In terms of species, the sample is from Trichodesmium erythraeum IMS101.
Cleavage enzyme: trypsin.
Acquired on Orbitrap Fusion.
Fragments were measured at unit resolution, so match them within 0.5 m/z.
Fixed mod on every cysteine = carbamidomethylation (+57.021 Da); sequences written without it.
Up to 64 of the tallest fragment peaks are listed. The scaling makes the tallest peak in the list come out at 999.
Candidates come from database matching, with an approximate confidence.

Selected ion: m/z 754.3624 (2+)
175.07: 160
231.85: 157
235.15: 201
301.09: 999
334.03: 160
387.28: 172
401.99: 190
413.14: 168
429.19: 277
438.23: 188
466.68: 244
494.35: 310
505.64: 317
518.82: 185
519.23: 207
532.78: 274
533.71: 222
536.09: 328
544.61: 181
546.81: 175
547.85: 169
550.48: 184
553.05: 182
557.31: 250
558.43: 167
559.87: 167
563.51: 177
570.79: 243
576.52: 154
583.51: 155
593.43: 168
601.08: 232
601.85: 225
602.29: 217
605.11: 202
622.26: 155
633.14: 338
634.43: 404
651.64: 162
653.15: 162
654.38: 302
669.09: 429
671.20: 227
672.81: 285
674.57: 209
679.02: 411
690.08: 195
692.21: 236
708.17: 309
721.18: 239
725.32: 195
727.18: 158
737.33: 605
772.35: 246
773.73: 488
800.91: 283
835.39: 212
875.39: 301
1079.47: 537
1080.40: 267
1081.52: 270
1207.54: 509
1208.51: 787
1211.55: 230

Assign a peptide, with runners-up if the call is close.
  YHQEDYVIVEGR 99%

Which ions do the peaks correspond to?
175.07 [y1+], 301.09 [b2+], 429.19 [b3+], 672.81 [y11++], 835.39 [y7+], 1079.47 [y9+], 1080.40 [y9+ iso1], 1207.54 [y10+]

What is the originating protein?
Single-strand binding protein/Primosomal replication protein n (Tery_3185, Q10ZL4), residues 61 to 72.

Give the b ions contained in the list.
b2 and b3.